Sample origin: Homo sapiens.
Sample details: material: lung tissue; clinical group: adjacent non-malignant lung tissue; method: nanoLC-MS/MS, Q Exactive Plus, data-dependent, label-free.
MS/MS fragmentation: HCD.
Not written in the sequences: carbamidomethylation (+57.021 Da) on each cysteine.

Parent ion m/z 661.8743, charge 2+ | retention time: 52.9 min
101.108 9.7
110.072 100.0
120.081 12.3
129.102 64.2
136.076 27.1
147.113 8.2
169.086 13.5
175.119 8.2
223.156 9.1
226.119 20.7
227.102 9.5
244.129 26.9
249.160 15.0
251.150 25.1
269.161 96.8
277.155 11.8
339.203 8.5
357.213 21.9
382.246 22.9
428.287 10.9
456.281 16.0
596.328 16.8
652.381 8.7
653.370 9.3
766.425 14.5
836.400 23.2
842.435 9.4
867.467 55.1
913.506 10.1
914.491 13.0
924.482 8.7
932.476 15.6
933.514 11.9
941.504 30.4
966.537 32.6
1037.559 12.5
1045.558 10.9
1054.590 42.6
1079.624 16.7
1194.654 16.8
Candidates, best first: {"KDIVTNNGVIHL": "99%"}
Chemical formula: C58H99N17O18
Matched intensity: 73%
Protein match: Periostin (POSTN, Q15063)
Protein positions: 349-360
Neutral mass: 1321.734 Da
Order not fixed by the main ion series: N7-G8
What each peak is: 101.108 -> a1; 110.072 -> imm(H); 226.119 -> b2-H2O; 227.102 -> b2-NH3; 244.129 -> b2; 251.150 -> y2-H2O; 269.161 -> y2; 339.203 -> b3-H2O; 357.213 -> b3; 382.246 -> y3; 428.287 -> a4; 456.281 -> b4; 596.328 -> b11²⁺; 652.381 -> y6; 653.370 -> precursor-NH3²⁺; 766.425 -> y7; 842.435 -> b8; 867.467 -> y8; 913.506 -> a9; 924.482 -> b9-NH3; 941.504 -> b9; 966.537 -> y9; 1037.559 -> b10-NH3; 1054.590 -> b10; 1079.624 -> y10; 1194.654 -> y11